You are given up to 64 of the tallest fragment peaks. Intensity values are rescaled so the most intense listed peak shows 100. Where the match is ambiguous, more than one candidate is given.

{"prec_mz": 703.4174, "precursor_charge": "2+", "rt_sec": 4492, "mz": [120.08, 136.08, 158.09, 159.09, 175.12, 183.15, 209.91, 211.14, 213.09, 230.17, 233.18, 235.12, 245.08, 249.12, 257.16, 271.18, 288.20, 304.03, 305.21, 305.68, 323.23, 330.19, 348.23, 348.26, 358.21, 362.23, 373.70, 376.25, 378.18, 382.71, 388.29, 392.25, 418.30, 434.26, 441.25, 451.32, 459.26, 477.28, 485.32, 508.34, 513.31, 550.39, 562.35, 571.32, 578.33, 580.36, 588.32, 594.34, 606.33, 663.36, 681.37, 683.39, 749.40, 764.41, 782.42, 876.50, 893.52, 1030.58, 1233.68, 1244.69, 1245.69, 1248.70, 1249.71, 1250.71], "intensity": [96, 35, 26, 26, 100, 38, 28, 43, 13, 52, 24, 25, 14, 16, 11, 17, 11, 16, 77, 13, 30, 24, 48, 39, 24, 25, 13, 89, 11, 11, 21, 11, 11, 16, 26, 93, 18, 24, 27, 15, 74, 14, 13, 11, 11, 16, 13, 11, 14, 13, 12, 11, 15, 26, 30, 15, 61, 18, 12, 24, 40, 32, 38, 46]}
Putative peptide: (tmtpro)-AHPLFTFLR 99%
Elemental formula: C62[13C]7H105N15[15N]2O14; Precursor error: +0.0 ppm; Intensity explained: 42%; Cleavages seen: 5 of 8; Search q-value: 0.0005; From protein: Glutathione peroxidase 1 (Gpx1, P04041); Species: Rattus norvegicus
Fragment assignments: 120.08 imm F, 158.09 y1-17, 175.12 y1, 271.18 y2-17, 288.20 y2, 305.21 intact tag, 348.26 a1, 358.21 int PLF, 362.23 b4^2, 376.25 b1, 459.26 int PLFT, 477.28 b6-18^2, 485.32 a2, 513.31 b2, 606.33 int PLFTF, 683.39 y5, 876.50 y7-17, 893.52 y7, 1030.58 y8

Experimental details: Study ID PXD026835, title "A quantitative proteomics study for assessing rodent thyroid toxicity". This one is from Rattus norvegicus. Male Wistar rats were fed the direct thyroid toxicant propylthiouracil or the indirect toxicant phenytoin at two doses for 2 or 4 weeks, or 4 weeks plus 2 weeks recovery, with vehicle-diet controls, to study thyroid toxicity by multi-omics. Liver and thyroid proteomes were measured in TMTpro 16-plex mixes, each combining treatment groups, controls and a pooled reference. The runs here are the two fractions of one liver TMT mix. Proteins were subjected to digestion with trypsin. Spectra from Q Exactive HF, fragmentation method HCD.